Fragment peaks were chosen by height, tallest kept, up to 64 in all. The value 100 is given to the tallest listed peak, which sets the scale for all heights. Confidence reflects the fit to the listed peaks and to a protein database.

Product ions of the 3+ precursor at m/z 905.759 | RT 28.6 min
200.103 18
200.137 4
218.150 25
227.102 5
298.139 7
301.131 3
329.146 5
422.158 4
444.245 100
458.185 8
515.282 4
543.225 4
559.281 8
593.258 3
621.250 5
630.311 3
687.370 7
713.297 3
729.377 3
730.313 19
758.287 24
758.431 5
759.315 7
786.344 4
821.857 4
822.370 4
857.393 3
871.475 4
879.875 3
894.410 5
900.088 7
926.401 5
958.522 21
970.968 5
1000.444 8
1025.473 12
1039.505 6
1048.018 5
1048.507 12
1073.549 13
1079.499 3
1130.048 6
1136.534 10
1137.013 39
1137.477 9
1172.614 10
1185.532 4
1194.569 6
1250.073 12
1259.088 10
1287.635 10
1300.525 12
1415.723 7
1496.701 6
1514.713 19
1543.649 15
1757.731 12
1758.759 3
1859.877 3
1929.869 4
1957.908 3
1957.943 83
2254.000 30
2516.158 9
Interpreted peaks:
ion	m/z
b2	200.103
y2-H2O	200.137
y2	218.150
internal PE	227.102
internal PEA	298.139
internal YH	301.131
b3	329.146
internal EEY	422.158
y4	444.245
b4	458.185
internal PAVC(cam)D	543.225
y5	559.281
b10 2+	593.258
b5	621.250
y6	687.370
b14 2+	821.857
y8	871.475
precursor-NH3 3+	900.088
b8	926.401
y9	958.522
y18-NH3 2+	970.968
b9	1025.473
y19-NH3 2+	1039.505
y19 2+	1048.018
y10	1073.549
b20 2+	1136.534
y11	1172.614
y21-NH3 2+	1185.532
y22-NH3 2+	1250.073
y12	1287.635
b11	1300.525
y13	1415.723
b13	1543.649
b15	1757.731
y18	1957.943
b20-H2O	2254.000
y22	2516.158
First choice: AQEEYHPAVC(cam)DKDVDSIAKDPEAK (near certain, 99%)
Modifications: carbamidomethylation on C10; Formula: C115H179N31O43S; Calculated mass: 2714.2494 Da; Protein: SET domain-containing protein (SMACR_08107, A0A8S8ZB36); Residues: 226-249; Organism: Sordaria macrospora; Measured neutral mass: 2714.255 Da

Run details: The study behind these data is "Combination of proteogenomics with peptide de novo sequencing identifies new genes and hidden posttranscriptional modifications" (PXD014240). Species sampled: Sordaria macrospora. Experimental condition: strain: R19027 (wild type); genotype: wild type; genome: PRJNA391581; material: mycelium; time: 7 days; medium: BMM liquid medium; method: trypsin digestion, pH 8. Digestion of the proteins employed trypsin.